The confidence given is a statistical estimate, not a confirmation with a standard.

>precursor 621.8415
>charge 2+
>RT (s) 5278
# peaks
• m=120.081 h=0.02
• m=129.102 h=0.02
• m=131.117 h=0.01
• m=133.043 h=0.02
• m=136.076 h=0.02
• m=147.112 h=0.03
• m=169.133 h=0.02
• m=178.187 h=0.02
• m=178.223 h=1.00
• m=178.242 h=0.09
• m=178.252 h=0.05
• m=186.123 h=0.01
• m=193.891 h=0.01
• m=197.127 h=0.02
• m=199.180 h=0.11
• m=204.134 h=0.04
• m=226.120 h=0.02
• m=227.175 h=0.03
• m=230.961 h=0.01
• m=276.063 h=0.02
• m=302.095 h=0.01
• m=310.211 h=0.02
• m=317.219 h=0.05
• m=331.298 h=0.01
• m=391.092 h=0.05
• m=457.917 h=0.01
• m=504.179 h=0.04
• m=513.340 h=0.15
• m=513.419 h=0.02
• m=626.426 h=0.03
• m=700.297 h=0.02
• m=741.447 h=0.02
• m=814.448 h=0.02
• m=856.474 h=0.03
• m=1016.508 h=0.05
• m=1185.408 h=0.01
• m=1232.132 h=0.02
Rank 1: ILC[+57.0215]DDLPVLGK (prob. 99%)
PTMs: carbamidomethylation on C3
Theoretical neutral mass: 1241.6690 Da
Matched intensity: 33%
Backbone bonds with an ion: 8 of 10
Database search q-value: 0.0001
Measured neutral mass: 1241.668 Da
Residues the ladder does not order: P7-V8
Annotated peaks:
y1 +K 147.112
y2 +G 204.134
y3 +L 317.219
y5 +PV 513.340
y6 +L 626.426
y7 +D 741.447
y8 +D 856.474
y9 +C[+57.0215] 1016.508
b2 +IL 227.175
y1-H2O 129.102
y2-H2O 186.123
a2 199.180
internal LPV 310.211
internal C[+57.0215]DD 391.092
internal LC[+57.0215]DD 504.179
imm C(cam) 133.043

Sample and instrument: The biological source of the sample is Arabidopsis thaliana. The study asks whether the Arabidopsis histone chaperone ASF1 works with the HIRA (H3.3) or CAF-1 (H3.1) deposition pathway. Immunoprecipitation-mass spectrometry of tagged ASF1A and ASF1B from inflorescences identified interacting proteins, alongside genetic, chromatin and transcriptomic analyses of asf1 mutants. Recorded for this sample: strain: Col-0; method: IP-MS, 140 min gradient, Orbitrap. Proteolysis was carried out with trypsin. Ions fragmented via HCD.